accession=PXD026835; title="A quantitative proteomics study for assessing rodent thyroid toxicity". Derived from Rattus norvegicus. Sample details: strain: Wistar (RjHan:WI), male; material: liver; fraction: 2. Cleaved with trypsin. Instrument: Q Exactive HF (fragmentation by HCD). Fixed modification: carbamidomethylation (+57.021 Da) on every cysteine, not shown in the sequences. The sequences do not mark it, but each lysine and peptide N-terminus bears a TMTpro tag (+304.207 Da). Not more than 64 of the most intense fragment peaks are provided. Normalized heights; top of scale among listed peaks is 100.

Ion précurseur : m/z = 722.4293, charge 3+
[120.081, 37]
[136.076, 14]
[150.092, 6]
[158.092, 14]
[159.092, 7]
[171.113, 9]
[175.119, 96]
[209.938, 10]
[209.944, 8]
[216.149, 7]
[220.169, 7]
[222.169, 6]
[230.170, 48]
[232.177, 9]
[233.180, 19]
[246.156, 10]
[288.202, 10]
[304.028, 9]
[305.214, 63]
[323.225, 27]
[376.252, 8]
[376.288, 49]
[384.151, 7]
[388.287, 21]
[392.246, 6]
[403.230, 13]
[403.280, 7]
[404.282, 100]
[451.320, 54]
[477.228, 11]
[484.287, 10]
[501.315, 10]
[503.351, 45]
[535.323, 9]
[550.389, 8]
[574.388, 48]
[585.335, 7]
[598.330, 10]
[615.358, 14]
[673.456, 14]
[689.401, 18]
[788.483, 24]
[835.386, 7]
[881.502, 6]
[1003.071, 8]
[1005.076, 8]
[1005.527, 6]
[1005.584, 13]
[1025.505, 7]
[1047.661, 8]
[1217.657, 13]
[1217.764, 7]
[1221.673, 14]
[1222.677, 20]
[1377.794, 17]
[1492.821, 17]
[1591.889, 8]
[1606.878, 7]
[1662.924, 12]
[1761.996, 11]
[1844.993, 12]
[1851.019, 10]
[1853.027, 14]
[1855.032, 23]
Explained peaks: {"y1": 175.119, "y2": 288.202, "y4": 501.315, "y5": 615.358, "y6": 1047.661, "y8": 1217.764, "y9": 1377.794, "y9++": 689.401, "y10": 1492.821, "y11": 1591.889, "y12": 1662.924, "y13": 1761.996, "y13++": 881.502, "b1": 404.282, "b2": 503.351, "b3": 574.388, "b4": 673.456, "b5": 788.483, "b7": 1005.527, "y1-NH3": 158.092, "y4-NH3": 484.287, "y5-NH3": 598.330, "a1": 376.288, "internal VA": 171.113, "whole tag": 305.214}
Candidate sequences: {"VVAVDCGIKNNVIR": "99%"}
Mods: only the fixed ones | Monoisotopic mass: 2164.2647 Da | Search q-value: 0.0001 | Order not shown by the fragments: N11-V12